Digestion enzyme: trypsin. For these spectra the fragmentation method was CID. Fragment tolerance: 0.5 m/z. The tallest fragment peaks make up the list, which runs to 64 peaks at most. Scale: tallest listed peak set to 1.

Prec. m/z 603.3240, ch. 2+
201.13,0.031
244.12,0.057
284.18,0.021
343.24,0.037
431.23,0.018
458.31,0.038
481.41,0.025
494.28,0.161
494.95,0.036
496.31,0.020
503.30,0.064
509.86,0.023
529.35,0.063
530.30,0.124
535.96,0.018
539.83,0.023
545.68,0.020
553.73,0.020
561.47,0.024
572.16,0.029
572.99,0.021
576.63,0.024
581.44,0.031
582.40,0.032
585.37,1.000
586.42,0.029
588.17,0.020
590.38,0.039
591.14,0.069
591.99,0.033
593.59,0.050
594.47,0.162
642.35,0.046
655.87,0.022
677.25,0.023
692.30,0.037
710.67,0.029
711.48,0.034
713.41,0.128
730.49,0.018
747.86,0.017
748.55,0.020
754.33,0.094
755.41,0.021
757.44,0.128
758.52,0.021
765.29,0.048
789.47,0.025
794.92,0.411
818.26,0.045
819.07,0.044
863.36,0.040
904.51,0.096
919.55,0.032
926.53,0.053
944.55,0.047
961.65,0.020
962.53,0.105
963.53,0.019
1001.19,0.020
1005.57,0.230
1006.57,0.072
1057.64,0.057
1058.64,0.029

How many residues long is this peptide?
Its length is 11 residues.

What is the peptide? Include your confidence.
1. VTTFDLADVPK (99%)

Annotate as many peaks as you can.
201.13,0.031 [b2]
244.12,0.057 [y2]
284.18,0.021 [b3-H2O]
343.24,0.037 [y3]
431.23,0.018 [b4-H2O]
458.31,0.038 [y4]
481.41,0.025 [?]
494.28,0.161 [y9-H2O(2+)]
494.95,0.036 [?]
496.31,0.020 [?]
503.30,0.064 [y9(2+)]
509.86,0.023 [?]
529.35,0.063 [y5]
530.30,0.124 [?]
535.96,0.018 [?]
539.83,0.023 [?]
545.68,0.020 [?]
553.73,0.020 [?]
561.47,0.024 [?]
572.16,0.029 [?]
572.99,0.021 [?]
576.63,0.024 [?]
581.44,0.031 [?]
582.40,0.032 [?]
585.37,1.000 [?]
586.42,0.029 [?]
588.17,0.020 [?]
590.38,0.039 [?]
591.14,0.069 [?]
591.99,0.033 [?]
593.59,0.050 [?]
594.47,0.162 [p-H2O(2+)]
642.35,0.046 [y6]
655.87,0.022 [?]
677.25,0.023 [?]
692.30,0.037 [?]
710.67,0.029 [?]
711.48,0.034 [?]
713.41,0.128 [?]
730.49,0.018 [b7-H2O]
747.86,0.017 [?]
748.55,0.020 [b7]
754.33,0.094 [?]
755.41,0.021 [?]
757.44,0.128 [y7]
758.52,0.021 [y7 M+1]
765.29,0.048 [?]
789.47,0.025 [?]
794.92,0.411 [?]
818.26,0.045 [?]
819.07,0.044 [?]
863.36,0.040 [b8]
904.51,0.096 [y8]
919.55,0.032 [?]
926.53,0.053 [?]
944.55,0.047 [b9-H2O]
961.65,0.020 [?]
962.53,0.105 [b9]
963.53,0.019 [b9 M+1]
1001.19,0.020 [?]
1005.57,0.230 [y9]
1006.57,0.072 [y9 M+1]
1057.64,0.057 [?]
1058.64,0.029 [?]

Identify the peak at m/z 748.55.
For m/z 748.55, the assignment is b7: the first 7 residues (VTTFDLA), charge 1+.

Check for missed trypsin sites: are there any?
No.

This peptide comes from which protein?
Asparagine--tRNA ligase (asnS, A0A1M6A1A2, Butyrivibrio fibrisolvens), residues 170 to 180.